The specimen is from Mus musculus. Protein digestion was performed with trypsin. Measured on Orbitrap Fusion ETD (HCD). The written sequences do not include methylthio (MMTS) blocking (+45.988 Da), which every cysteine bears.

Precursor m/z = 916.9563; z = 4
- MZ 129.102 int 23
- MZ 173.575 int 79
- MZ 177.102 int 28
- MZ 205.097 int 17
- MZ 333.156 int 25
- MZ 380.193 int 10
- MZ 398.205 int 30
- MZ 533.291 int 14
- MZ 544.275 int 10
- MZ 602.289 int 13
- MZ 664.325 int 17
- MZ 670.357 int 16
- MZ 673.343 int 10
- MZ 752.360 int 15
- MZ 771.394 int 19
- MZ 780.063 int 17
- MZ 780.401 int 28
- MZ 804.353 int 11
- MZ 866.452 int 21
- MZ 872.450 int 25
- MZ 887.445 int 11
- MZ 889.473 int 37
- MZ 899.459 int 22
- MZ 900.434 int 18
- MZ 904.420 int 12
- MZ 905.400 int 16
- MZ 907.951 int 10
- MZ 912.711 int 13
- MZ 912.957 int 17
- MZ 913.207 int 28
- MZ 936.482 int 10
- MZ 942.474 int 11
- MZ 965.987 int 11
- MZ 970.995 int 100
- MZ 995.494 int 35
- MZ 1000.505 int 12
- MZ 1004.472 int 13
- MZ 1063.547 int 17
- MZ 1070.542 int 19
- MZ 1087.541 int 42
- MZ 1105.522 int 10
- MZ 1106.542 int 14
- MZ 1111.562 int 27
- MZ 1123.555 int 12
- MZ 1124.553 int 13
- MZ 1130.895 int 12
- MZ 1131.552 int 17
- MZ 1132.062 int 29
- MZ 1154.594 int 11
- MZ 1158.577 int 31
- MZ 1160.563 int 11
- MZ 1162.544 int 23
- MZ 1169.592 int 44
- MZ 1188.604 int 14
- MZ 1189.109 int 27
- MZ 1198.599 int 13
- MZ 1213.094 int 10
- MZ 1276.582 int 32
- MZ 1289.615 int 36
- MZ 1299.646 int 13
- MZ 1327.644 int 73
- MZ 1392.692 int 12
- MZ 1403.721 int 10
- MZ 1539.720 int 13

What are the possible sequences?
1. GFQPSRPTAQQEPDGKPASSPVIMASQTTHKEEK - almost certain

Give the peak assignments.
  129.102 y1-H2O
  177.102 a2
  205.097 b2
  333.156 b3
  398.205 internal PTAQ
  533.291 y4
  544.275 y9²⁺
  664.325 b12²⁺
  670.357 y5
  673.343 b6
  771.394 y6
  780.063 y22³⁺
  780.401 y22³⁺+i
  872.450 y7
  912.711 p-NH3⁴⁺
  912.957 p-NH3⁴⁺+i
  913.207 p-NH3⁴⁺+2i
  942.474 b9
  970.995 y18²⁺
  1000.505 y8
  1063.547 y20²⁺
  1070.542 b10
  1087.541 y9
  1111.562 y31³⁺
  1123.555 b22-NH3²⁺
  1132.062 b22²⁺
  1158.577 y10
  1169.592 y22²⁺
  1188.604 b23²⁺
  1189.109 b23²⁺+i
  1198.599 b11
  1289.615 y11
  1299.646 a12
  1327.644 b12
  1539.720 b14

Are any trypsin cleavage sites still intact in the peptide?
1 (after K31).

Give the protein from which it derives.
Coatomer subunit beta' (Copb2, O55029), residues 841 to 874.

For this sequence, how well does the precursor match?
Using the theoretical m/z of 916.9561, one obtains an error of +0.3 ppm.